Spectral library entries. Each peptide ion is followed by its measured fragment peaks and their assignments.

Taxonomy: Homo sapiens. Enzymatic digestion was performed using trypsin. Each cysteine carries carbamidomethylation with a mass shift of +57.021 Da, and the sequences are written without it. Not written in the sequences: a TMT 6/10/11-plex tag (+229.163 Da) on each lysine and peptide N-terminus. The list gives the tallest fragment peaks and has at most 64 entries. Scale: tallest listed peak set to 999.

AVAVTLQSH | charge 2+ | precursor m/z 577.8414
138.055 243
139.039 60
141.055 75
144.065 264
155.070 103
156.077 999 y1
165.048 241
167.055 60
168.065 139
186.076 491
204.086 376
225.098 271 y2-H2O
230.170 103 tag ion
239.094 61
243.108 549 y2
251.985 336
269.995 95
275.985 278
278.000 115
290.064 54
293.996 205
299.061 149
301.207 111 b1
327.212 58
336.218 60
338.022 402
353.156 63 y3-H2O
354.140 147 y3-NH3
359.028 53
366.139 94
371.167 80 y3
372.280 72 a2
382.000 116
383.008 342
385.008 223
387.004 92
400.275 222 b2
401.018 169
405.173 334
451.004 70
459.239 70
471.312 412 b3
484.251 58 y4
521.265 204
542.386 59 a4
559.830 56
568.835 164 precursor-H2O²⁺
570.381 518 b4
585.297 62 y5
627.402 91
653.417 209 b5-H2O
671.429 541 b5
679.379 156
697.391 59
760.328 83
761.922 51
766.501 213 b6-H2O
784.512 303 b6
798.930 103
801.539 82
912.571 407 b7
981.592 62 b8-H2O
999.603 270 b8
1154.671 174 precursor
Est. probability: 0.99

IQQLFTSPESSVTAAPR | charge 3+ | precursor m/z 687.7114
120.081 298 immonium F
138.055 751
140.082 52
141.055 51
143.118 42
144.065 766
155.070 131
157.097 30
158.092 57 y1-NH3
168.065 187
171.076 65
175.119 95 y1
176.160 32
181.061 31
185.092 34
186.076 706
186.153 50
188.160 80
199.108 102
204.086 594
216.098 70
227.102 166
230.170 818 tag ion
231.112 39
239.114 33
240.098 53
255.145 156 y2-NH3
272.171 96 y2
296.124 57 internal-SPE-H2O
299.134 39
300.189 42
314.134 91 internal-SPE
315.259 275 a1
343.209 43 y3
343.254 374 b1
356.731 35
360.280 59
365.145 39
366.139 89
383.156 37
414.245 38 y4
443.318 58 a2
471.312 316 b2
488.339 134
507.764 37 y10²⁺
515.294 99 y5
571.377 133 a3
599.371 467 b3
684.460 72 a4
712.455 302 b4
718.372 37
788.426 112 y8
859.524 122 b5
942.563 29 b6-H2O
960.569 57 b6
1014.521 113 y10
1022.059 46
1029.591 34 b7-H2O
1030.559 58
1031.062 999 precursor²⁺
1047.605 76 b7
1101.554 48 y11
1202.601 30 y12
1349.670 47 y13
Est. probability: 0.99